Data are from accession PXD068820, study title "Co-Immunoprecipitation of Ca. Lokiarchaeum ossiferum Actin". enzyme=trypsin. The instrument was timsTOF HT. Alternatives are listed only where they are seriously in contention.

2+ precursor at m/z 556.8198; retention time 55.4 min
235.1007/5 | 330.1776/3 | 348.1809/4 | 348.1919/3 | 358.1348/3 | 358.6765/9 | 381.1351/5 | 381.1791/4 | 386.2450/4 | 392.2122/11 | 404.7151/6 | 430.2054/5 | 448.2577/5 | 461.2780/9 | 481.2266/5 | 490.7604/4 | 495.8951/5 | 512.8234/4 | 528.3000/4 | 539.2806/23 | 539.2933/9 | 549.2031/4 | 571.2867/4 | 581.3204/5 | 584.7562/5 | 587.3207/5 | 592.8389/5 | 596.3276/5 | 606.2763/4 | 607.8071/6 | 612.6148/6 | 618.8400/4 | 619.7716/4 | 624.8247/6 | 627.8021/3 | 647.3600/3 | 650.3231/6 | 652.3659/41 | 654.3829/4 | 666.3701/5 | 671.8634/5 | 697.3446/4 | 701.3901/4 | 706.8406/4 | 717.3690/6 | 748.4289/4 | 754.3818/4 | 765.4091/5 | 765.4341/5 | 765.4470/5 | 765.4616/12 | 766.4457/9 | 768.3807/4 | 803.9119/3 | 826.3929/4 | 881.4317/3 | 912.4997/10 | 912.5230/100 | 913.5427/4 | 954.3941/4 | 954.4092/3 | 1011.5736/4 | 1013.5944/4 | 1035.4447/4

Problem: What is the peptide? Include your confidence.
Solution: TVFLIFSTGK, probability 99%

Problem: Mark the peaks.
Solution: 330.1776 (b3-H2O); 348.1919 (b3); 392.2122 (y4); 461.2780 (b4); 539.2806 (y5); 652.3659 (y6); 748.4289 (y7-NH3); 765.4470 (y7); 912.5230 (y8); 1011.5736 (y9)

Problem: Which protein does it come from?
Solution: TATA-box-binding protein (tbp, A0ABY6HQC7), residues 147 to 156.

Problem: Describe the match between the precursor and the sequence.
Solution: The error is -2.4 ppm, given a calculated m/z of 556.8211.

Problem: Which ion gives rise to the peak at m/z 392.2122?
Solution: m/z 392.2122 is labelled y4, which refers to the last 4 residues (STGK), charge 1+.